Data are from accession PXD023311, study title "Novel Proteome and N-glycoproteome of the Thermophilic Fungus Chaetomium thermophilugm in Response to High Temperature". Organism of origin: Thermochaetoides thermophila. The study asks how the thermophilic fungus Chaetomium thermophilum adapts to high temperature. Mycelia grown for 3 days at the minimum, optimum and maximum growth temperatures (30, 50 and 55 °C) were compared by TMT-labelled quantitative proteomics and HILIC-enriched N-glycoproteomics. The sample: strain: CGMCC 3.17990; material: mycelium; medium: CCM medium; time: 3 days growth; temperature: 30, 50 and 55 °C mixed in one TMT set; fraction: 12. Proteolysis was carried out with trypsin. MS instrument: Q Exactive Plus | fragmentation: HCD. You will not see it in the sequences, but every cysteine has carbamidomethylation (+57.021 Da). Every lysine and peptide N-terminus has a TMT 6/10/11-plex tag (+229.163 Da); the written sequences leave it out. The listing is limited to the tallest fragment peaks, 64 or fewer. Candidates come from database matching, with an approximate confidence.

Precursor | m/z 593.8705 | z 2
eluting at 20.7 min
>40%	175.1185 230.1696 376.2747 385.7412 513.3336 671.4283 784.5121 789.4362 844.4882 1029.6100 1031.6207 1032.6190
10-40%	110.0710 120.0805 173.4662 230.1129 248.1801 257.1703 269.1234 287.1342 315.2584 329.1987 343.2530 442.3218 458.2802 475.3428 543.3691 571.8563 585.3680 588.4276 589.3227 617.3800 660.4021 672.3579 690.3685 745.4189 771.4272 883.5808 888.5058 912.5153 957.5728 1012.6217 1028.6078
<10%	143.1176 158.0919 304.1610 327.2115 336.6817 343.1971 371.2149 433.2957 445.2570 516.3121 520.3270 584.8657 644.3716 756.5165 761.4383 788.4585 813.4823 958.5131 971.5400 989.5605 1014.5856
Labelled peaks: y1 175.1185; y2 304.1610; y4 516.3121; y5 644.3716; y6 745.4189; y7 844.4882; b1 343.2530; b2 442.3218; b3 543.3691; b4 671.4283; b5 784.5121; b6 883.5808; b7 1012.6217; y1-17 158.0919; y2-17 287.1342; a1 315.2584; a5 756.5165; precursor-18(2+) 584.8657; internal-TQI 343.1971; cleaved tag 230.1696
Sequences that fit:
1) LVTQIVER [99%]
Monoisotopic mass: 1185.7284 Da | Bond coverage: 7 of 7 | Taxon: Chaetomium thermophilum | Neutral mass: 1185.726 Da | Stretches of unproven order: none